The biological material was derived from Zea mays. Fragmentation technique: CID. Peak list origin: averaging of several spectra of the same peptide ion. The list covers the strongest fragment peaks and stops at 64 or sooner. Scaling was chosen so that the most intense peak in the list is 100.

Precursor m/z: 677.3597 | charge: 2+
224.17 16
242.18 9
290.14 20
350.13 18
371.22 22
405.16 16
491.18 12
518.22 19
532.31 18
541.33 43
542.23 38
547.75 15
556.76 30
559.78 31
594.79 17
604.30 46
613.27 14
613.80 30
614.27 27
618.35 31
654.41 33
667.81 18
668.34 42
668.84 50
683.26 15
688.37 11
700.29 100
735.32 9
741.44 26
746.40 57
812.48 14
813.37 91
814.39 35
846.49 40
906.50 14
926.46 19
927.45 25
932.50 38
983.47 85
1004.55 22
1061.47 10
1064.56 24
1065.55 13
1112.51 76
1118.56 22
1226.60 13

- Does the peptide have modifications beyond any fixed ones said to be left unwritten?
  None.

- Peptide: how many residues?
  12 residues long.

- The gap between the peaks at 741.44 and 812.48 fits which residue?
  A difference of 71.04 is observed; it matches alanine (A), residue mass 71.04.

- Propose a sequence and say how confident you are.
  #1 KLEGLISAHDDR | secure

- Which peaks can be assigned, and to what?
  224.17 b2-18, 242.18 b2, 290.14 y2, 371.22 b3, 405.16 y3, 541.33 b5, 542.23 y4, 547.75 y10-18^2, 556.76 y10^2, 604.30 y11-18^2, 613.27 y5, 654.41 b6, 668.34 prec-18^2, 668.84 prec-17^2, 683.26 y6-17, 700.29 y6, 741.44 b7, 812.48 b8, 813.37 y7, 814.39 y7 13C, 926.46 y8, 932.50 b9-17, 983.47 y9, 1064.56 b10, 1065.55 b10 13C, 1112.51 y10